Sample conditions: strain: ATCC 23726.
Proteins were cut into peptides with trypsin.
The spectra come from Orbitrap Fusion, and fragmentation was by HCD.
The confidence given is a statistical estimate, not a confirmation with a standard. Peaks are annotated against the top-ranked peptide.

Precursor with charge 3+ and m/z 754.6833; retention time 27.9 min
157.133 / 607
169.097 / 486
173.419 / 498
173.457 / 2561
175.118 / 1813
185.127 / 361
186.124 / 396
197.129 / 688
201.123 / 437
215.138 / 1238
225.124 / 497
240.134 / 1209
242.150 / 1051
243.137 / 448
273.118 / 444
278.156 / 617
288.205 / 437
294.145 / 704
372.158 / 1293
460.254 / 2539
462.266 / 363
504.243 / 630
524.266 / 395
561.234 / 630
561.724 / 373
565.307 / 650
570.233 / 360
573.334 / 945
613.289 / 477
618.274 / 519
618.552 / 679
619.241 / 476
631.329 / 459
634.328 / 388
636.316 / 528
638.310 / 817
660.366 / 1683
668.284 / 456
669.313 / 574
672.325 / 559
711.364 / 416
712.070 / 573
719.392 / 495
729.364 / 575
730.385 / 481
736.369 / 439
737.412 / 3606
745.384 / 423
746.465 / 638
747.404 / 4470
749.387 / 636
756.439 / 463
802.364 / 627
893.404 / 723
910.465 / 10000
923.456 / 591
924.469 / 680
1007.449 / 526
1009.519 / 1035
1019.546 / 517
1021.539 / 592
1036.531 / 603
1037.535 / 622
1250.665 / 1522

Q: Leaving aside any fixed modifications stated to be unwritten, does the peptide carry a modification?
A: Yes. Mods: oxidation on M3.

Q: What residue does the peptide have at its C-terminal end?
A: Arginine, written R.

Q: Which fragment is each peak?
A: y1+ = 175.118, y4+ = 460.254, y5+ = 573.334, y6+ = 660.366, y7+ = 747.404, y8+ = 910.465, y9+ = 1009.519, b2+ = 243.137, b9++ = 570.233, y2-NH3+ = 273.118, y7-NH3+ = 730.385, b2-H2O+ = 225.124, b3-H2O+ = 372.158, b9-H2O++ = 561.234, b9-NH3++ = 561.724, b11-NH3++ = 668.284, a2+ = 215.138, internal SL = 201.123

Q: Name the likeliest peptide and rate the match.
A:
1. ELM[+15.9949]DKYDNNNVYSSLGLDR, probability 0.99

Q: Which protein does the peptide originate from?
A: Organic solvent tolerance protein OstA (HMPREF0397_0253, D5RAL8), residues 338 to 356.

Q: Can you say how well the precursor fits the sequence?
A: Taking 754.6830 as the calculated m/z, the error equals +0.5 ppm.